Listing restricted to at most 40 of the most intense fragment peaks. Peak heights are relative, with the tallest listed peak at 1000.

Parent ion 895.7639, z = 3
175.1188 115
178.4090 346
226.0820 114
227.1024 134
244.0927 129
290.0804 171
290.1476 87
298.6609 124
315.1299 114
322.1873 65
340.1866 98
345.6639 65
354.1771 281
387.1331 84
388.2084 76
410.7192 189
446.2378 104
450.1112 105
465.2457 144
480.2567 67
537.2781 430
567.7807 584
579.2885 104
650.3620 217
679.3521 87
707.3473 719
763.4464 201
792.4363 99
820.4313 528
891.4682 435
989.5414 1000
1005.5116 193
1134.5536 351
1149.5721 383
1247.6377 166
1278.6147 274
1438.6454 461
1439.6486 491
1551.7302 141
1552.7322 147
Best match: [TMTpro]-C[Carbamidomethyl]NQIANELC[Carbamidomethyl]EC[Carbamidomethyl]PELLGSAFR - 99%
Calculated monoisotopic mass: 2684.2681 Da
Precursor mass error: +0.6 ppm
Intensity explained: 81%
Cleavages seen: 17 of 19
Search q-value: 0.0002
Protein match: Glutamate--cysteine ligase catalytic subunit (GCLC, P48506)
Protein positions: 605-624
Precursor neutral mass: 2684.270 Da
Stretches of unproven order: P12-E13, S17-A18
Peaks accounted for:
175.1188 115 y1
178.4090 346 none
226.0820 114 internal NE-H2O
227.1024 134 internal PE
244.0927 129 internal NE
290.0804 171 internal C[Carbamidomethyl]E
290.1476 87 none
298.6609 124 none
315.1299 114 internal ANE
322.1873 65 y2
340.1866 98 internal PEL
345.6639 65 none
354.1771 281 none
387.1331 84 internal EC[Carbamidomethyl]P
388.2084 76 none
410.7192 189 none
446.2378 104 none
450.1112 105 internal C[Carbamidomethyl]EC[Carbamidomethyl]
465.2457 144 b1
480.2567 67 y4
537.2781 430 y5
567.7807 584 none
579.2885 104 b2
650.3620 217 y6
679.3521 87 a3
707.3473 719 b3
763.4464 201 y7
792.4363 99 a4
820.4313 528 b4
891.4682 435 b5
989.5414 1000 y9
1005.5116 193 b6
1134.5536 351 b7
1149.5721 383 y10
1247.6377 166 b8
1278.6147 274 y11
1438.6454 461 y12
1439.6486 491 y12 isotope
1551.7302 141 y13
1552.7322 147 y13 isotope

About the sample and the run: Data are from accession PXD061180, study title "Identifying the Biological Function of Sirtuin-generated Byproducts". The sample analysed here came from Homo sapiens. Conditions of this sample: strain: HCT116; material: cell lysate; extract: soluble fraction after 48-58 °C heat gradient; multiplexed treatments: water control, O-acetyl-ADP-ribose, ADP-ribose, nicotinamide, NAD, AMP (1 mM each). Digestion of the proteins employed trypsin. MS2 spectra: HCD, acquired on Orbitrap Fusion Lumos.